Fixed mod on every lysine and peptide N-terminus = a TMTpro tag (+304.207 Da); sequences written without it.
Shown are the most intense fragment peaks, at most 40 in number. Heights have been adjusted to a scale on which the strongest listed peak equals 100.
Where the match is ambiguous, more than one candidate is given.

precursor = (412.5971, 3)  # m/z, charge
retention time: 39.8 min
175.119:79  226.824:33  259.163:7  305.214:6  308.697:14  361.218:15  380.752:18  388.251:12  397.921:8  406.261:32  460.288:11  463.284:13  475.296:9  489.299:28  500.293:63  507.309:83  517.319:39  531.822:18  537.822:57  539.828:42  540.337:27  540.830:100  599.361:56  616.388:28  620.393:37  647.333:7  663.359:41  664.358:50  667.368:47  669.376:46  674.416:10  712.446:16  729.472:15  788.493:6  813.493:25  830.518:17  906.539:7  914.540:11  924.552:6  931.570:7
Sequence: TTIVSVRR [near certain]
Elemental formula: C47[13C]7H99N15[15N]2O15
Calculated mass: 1234.7682 Da
Precursor error: +1.0 ppm
Cleavages seen: 5 of 7
Stretches of unproven order: S5-R7
Fragment assignments:
y1	175.119
y4	517.319
y4^2+	259.163
y5	616.388
y5^2+	308.697
y6	729.472
y7	830.518
b1	406.261
b2	507.309
b3	620.393
y4-17	500.293
y5-17	599.361
y6-17	712.446
y7-17	813.493
b2-18	489.299
cleaved tag	305.214

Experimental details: Digestion was done with trypsin. These spectra were measured on Orbitrap Fusion Lumos.